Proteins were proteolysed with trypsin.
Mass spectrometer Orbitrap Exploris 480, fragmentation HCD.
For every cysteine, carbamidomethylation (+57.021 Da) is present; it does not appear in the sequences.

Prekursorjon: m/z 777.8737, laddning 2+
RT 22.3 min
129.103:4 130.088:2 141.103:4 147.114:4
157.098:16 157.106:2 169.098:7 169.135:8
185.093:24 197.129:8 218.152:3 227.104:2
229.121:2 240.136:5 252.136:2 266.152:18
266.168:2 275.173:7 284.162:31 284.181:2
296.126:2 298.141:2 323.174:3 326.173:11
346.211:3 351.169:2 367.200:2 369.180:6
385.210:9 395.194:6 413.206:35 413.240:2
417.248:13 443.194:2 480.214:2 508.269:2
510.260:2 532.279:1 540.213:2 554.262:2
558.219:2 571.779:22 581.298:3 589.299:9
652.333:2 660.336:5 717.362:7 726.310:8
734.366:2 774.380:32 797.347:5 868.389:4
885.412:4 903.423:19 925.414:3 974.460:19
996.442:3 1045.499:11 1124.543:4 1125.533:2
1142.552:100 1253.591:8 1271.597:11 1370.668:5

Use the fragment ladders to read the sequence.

The precursor at m/z 777.8737 with charge 2+ has a neutral mass of 1553.733 Da.

y series, read from the C-terminus, beginning at water plus a proton (19.018):
y1 147.114: +128.096 = K
y2 218.152: +71.038 = A
y3 275.173: +57.021 = G
y4 346.211: +71.038 = A
y5 417.248: +71.037 = A
y6 532.279: +115.031 = D
y7 589.299: +57.020 = G
y8 660.336: +71.037 = A
y9 717.362: +57.026 = G
y10 774.380: +57.018 = G
y11 903.423: +129.043 = E
y12 974.460: +71.037 = A
y13 1045.499: +71.039 = A
y14 1142.552: +97.053 = P
y15 1271.597: +129.045 = E
y16 1370.668: +99.071 = V
MH+ exceeds the last y ion by 184.07, corresponding to perhaps P + S (order unknown)

b ladder as read from the N-terminus, with a proton (1.007) as the base:
b2 185.093: +184.086 = perhaps P + S (order unknown)
b3 284.162: +99.069 = V
b4 413.206: +129.044 = E
b5 510.260: +97.054 = P
b6 581.298: +71.038 = A
b7 652.333: +71.035 = A

Sequence with mass gaps: (184.086 Da)VEPAAEGGAGDAAGAK.

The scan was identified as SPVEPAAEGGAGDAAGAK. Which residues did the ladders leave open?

184.086: SP, 184.085 by calculation
Its calculated mass is 1553.732 Da, and the precursor gives 1553.733.

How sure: very high
Peak labels: y14 at 1142.552 | b4 at 413.206 | y10 at 774.380 | b3 at 284.162 | b2 at 185.093 | y14^2+ at 571.779 | y12 at 974.460 | y11 at 903.423 | b3-H2O at 266.152 | a2 at 157.098 | y5 at 417.248 | internal PVE at 326.173 | y13 at 1045.499 | y15 at 1271.597 | a4 at 385.210 | y7 at 589.299 | internal PV at 197.129 | y15-H2O at 1253.591 | internal PV-CO at 169.135 | internal PA at 169.098 | y9 at 717.362 | y3 at 275.173 | b4-H2O at 395.194 | internal EPAA at 369.180 | internal PAA at 240.136 | y8 at 660.336 | y16 at 1370.668 | y14-H2O at 1124.543 | internal PA-CO at 141.103 | y1 at 147.114 | y1-H2O at 129.103 | y11-H2O at 885.412 | y4 at 346.211 | b6 at 581.298 | y2 at 218.152 | internal VE at 229.121 | b7 at 652.333 | y17^2+ at 734.366 | internal EPA at 298.141 | y14-NH3 at 1125.533 | b5 at 510.260 | y1-NH3 at 130.088 | internal EP at 227.104 | y6 at 532.279